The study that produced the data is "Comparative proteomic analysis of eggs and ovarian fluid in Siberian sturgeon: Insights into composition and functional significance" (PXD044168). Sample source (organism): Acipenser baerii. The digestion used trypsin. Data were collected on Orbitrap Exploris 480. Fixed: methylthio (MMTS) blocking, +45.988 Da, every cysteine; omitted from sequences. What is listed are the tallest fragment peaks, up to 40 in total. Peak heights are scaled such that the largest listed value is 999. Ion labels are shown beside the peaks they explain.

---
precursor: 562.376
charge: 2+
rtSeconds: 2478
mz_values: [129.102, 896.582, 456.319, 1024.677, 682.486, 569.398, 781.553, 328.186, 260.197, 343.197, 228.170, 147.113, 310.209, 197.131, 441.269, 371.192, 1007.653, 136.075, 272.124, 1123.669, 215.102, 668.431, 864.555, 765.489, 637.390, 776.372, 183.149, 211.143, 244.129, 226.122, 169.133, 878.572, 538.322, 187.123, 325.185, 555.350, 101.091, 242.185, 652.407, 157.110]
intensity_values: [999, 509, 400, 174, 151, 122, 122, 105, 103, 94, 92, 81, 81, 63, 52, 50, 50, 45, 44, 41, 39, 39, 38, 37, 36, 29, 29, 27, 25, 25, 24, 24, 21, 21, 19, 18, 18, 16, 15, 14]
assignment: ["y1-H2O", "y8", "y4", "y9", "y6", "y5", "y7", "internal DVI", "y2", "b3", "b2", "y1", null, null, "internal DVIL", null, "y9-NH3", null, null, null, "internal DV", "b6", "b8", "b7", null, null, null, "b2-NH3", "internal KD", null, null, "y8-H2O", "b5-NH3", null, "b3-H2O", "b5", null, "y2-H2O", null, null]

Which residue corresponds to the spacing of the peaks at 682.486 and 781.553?
The gap amounts to 99.067; the matching residue is valine (V) at residue mass 99.068.

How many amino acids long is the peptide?
It has 10 residues.

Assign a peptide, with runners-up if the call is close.
- VKDVILPVIK - 0.99

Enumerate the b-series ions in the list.
b2, b3, b5, b6, b7 and b8.

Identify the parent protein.
Zona pellucida AX (ZPAX, A0A1S6PDB2, Acipenser ruthenus), residues 369 to 378.